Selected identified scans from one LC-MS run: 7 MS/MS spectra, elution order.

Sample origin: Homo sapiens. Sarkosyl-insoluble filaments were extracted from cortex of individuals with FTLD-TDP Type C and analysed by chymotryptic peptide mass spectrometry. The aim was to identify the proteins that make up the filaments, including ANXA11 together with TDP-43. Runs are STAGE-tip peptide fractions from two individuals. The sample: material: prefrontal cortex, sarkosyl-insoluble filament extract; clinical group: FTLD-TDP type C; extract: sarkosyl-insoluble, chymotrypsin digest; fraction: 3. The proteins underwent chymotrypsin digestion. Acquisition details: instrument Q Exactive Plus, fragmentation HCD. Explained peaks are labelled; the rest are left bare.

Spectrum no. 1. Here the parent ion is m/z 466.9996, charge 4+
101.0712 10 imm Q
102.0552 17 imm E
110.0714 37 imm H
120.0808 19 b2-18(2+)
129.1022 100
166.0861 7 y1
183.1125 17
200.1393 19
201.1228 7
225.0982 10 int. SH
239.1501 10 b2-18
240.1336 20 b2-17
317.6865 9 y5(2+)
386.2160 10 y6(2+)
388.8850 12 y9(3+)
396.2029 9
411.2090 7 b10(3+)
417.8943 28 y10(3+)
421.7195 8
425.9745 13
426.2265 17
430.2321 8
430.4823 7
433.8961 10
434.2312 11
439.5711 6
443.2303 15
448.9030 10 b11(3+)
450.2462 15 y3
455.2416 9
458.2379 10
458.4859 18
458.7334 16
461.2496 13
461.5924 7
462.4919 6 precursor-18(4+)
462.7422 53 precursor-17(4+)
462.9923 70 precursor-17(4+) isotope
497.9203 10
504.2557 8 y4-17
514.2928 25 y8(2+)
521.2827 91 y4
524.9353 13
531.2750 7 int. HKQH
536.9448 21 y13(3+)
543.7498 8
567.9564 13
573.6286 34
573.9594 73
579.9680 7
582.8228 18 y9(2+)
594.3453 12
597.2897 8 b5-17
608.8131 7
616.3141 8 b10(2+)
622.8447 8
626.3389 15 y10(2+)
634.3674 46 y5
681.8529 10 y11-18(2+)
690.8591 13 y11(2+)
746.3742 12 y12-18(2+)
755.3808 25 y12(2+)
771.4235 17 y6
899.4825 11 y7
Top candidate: KQVEESHKQHLARQF
Probability: 0.99
Next best: none found
Monoisotopic mass: 1863.9704 Da
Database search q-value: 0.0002

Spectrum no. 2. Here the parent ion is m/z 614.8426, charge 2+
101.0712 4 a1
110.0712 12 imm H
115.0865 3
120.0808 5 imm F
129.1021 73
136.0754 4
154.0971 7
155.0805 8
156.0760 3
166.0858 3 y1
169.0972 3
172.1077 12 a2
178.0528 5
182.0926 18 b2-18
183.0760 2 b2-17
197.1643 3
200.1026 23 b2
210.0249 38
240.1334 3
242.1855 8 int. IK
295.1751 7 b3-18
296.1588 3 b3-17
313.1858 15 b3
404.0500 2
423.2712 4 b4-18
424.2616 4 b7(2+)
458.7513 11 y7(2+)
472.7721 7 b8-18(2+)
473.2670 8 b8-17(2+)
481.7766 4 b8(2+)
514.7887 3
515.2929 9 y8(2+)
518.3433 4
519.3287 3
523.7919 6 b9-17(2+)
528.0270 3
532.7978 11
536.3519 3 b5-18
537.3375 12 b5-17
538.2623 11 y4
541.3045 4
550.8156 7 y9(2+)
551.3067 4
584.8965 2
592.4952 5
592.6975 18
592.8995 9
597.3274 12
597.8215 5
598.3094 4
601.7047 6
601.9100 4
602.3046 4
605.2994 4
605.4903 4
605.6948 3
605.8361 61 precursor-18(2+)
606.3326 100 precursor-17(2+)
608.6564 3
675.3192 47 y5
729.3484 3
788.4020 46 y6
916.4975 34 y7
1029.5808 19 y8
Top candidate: QAIKIHRDTF
Probability: 0.99
Next best: none found
Monoisotopic mass: 1227.6724 Da
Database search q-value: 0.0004

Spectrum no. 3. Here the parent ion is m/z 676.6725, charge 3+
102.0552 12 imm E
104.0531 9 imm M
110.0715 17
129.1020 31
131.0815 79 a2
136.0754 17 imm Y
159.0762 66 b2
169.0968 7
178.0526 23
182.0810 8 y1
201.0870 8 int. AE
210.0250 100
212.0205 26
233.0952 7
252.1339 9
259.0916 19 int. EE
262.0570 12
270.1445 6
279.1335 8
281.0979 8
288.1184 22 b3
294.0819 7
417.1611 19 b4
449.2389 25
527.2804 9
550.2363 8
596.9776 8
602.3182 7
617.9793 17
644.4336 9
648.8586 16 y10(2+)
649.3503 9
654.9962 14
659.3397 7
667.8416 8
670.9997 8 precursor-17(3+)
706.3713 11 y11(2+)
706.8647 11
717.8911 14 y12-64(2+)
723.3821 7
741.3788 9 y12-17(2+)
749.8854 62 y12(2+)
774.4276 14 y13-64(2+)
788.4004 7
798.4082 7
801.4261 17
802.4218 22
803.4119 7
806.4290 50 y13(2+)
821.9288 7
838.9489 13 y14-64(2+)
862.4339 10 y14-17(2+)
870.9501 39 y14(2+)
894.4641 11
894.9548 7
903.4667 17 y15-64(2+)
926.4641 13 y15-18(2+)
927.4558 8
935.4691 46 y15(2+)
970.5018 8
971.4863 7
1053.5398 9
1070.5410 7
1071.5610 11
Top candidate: SAEEISDAIREKM[Oxidation]KKNY
Probability: 0.90
Next best: none found
Monoisotopic mass: 2026.9994 Da
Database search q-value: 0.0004

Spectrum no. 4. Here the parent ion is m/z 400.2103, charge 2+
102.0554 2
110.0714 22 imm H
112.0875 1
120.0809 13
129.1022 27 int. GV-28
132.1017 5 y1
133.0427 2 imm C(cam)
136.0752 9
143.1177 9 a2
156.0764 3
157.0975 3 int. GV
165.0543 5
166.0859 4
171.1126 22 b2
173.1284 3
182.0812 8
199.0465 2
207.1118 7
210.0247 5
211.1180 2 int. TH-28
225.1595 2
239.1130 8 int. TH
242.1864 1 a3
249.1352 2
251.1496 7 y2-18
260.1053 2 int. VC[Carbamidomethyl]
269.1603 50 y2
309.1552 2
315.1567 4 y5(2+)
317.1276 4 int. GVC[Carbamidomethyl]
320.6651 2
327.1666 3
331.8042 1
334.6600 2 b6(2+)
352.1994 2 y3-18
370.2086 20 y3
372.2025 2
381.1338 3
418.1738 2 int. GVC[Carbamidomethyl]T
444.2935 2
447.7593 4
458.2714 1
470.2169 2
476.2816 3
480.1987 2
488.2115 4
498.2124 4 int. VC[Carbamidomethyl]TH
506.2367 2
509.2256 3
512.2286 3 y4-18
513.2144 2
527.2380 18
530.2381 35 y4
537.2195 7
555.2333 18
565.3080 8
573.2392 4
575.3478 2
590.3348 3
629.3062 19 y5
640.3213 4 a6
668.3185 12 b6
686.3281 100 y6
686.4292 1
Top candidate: IGVC[Carbamidomethyl]THL
Probability: 0.99
Next best: none found
Monoisotopic mass: 798.4058 Da
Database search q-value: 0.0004

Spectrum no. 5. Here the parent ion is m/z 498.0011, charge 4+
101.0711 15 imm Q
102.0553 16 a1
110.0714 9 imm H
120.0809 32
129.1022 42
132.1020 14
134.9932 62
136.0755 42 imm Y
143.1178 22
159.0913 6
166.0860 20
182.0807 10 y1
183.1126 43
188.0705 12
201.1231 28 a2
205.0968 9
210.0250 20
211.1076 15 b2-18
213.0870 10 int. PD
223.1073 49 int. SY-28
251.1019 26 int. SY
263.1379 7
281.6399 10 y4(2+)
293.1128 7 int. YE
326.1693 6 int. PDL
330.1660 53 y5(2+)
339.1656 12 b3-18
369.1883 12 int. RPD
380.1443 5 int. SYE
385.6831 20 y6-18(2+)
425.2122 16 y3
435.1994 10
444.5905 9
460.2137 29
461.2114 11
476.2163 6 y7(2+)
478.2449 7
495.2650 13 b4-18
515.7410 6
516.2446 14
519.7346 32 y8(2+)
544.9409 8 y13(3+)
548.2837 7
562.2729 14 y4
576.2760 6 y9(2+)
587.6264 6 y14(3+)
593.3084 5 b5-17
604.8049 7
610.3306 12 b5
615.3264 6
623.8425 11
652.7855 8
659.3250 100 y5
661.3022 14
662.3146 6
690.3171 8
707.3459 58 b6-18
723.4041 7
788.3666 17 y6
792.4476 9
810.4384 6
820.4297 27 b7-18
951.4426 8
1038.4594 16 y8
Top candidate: EVQRPDLISYEPHSRY
Probability: 0.99
Next best: none found
Monoisotopic mass: 1987.9752 Da
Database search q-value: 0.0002

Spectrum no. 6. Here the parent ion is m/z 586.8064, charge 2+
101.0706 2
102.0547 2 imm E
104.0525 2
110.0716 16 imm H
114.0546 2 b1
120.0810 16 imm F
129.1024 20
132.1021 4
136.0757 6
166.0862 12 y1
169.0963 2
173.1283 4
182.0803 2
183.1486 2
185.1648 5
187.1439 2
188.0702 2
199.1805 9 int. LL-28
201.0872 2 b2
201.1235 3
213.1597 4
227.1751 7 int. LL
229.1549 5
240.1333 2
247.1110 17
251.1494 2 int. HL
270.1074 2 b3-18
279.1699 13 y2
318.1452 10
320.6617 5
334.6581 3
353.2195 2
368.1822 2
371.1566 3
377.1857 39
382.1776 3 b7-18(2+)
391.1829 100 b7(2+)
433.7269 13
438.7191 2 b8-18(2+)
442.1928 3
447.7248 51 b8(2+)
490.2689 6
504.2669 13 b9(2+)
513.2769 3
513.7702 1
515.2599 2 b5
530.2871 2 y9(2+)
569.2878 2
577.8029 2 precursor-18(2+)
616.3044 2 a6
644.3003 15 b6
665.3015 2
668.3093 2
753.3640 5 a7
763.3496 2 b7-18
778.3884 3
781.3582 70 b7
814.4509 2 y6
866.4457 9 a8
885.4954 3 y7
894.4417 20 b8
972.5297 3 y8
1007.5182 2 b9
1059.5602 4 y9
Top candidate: [Acetyl]-ASSAREHLLF
Probability: 0.99
Next best: none found
Monoisotopic mass: 1171.5986 Da
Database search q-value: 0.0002

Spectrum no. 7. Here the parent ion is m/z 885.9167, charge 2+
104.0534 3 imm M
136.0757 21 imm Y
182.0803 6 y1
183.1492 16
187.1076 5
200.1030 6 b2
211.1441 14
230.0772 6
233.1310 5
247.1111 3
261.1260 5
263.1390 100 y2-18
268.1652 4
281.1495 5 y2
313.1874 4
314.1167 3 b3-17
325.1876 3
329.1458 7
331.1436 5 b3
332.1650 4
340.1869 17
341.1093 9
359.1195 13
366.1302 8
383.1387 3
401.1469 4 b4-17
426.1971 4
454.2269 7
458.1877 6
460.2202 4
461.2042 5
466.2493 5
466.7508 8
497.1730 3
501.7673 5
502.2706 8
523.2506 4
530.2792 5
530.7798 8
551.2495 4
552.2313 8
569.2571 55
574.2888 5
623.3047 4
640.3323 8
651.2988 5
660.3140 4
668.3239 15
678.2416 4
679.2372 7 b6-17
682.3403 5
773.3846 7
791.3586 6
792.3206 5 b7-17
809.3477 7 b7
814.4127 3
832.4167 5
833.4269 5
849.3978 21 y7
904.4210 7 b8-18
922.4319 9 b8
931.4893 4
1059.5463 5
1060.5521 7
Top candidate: QAMSYDLLPIENDVY
Probability: 0.90
Next best: none found
Monoisotopic mass: 1769.8182 Da
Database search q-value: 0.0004